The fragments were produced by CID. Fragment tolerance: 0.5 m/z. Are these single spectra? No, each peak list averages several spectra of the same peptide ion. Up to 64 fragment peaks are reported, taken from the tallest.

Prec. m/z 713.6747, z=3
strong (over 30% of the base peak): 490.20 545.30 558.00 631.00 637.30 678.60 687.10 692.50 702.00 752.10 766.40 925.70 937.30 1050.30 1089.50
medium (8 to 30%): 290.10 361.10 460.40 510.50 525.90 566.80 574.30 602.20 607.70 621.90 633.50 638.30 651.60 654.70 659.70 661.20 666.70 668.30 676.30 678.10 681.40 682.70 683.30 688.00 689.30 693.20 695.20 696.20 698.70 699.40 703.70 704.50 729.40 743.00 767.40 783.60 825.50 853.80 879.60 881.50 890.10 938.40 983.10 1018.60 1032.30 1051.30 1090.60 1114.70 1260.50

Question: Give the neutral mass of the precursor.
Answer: 2138.002 Da, i.e. (m/z − 1.00728) × 3.

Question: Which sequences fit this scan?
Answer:
#1 IGAC[+57.0215]TADTM[+15.9949]LPILEFEADR: 99%

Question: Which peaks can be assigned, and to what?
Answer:
| m/z | ion |
|---|---|
| 290.10 | y2 |
| 361.10 | y3 |
| 490.20 | y4 |
| 637.30 | y5 |
| 766.40 | y6 |
| 879.60 | y7 |
| 1089.50 | y9 |
| 545.30 | y9^2 |
| 602.20 | y10^2 |
| 783.60 | y13^2 |
| 689.30 | b7 |
| 937.30 | b9 |
| 1050.30 | b10 |
| 525.90 | b10^2 |
| 1260.50 | b12 |
| 631.00 | b12^2 |
| 687.10 | b13^2 |
| 752.10 | b14^2 |
| 825.50 | b15^2 |
| 890.10 | b16^2 |
| 925.70 | b17^2 |
| 983.10 | b18^2 |
| 460.40 | b9-H2O^2 |
| 621.90 | b12-H2O^2 |
| 678.60 | b13-H2O^2 |
| 743.00 | b14-H2O^2 |
| 574.30 | b6 or b11^2 |
| 638.30 | y5 iso1 |
| 767.40 | y6 iso1 |
| 938.40 | b9 iso1 |
| 1051.30 | b10 iso1 |
| 1090.60 | y9 iso1 |

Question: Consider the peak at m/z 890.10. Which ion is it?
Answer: Ion b16^2 is the peak at m/z 890.10: the first 16 residues (IGACTADTMLPILEFE), charge 2+.

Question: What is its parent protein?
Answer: V-type proton ATPase subunit d (vma6, O13753), residues 196 to 214.

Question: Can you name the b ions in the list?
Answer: b7, b9, b10, b12, b13, b14, b15, b16, b17 and b18.